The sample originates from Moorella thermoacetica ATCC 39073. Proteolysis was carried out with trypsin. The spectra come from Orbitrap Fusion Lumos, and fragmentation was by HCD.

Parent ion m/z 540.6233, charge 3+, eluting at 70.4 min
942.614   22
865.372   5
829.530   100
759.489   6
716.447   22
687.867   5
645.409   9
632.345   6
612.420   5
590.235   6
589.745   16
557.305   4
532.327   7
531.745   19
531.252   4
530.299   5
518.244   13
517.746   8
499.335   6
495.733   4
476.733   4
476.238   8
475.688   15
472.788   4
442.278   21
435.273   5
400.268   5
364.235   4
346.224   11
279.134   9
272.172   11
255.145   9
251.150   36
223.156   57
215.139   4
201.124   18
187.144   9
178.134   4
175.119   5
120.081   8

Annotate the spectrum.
{"immonium F": 120.081, "y1": 175.119, "a2": 201.124, "y2-NH3": 255.145, "y2": 272.172, "y3": 400.268, "y8²⁺": 472.788, "y4": 499.335, "y9²⁺": 530.299, "y5": 612.420, "y11²⁺": 632.345, "y12-NH3²⁺": 687.867, "y6": 759.489}

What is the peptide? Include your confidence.
DIQGFDGQFIVKPR
Certainty: 99%
Other possibilities: none close
Probably mixed in: HILAIFIPR, 2+, precursor 540.34. Ions: b2 251.150, b3 364.235, b4 435.273, y4 532.327, y5 645.409, y6 716.447, y7 829.530, y8 942.614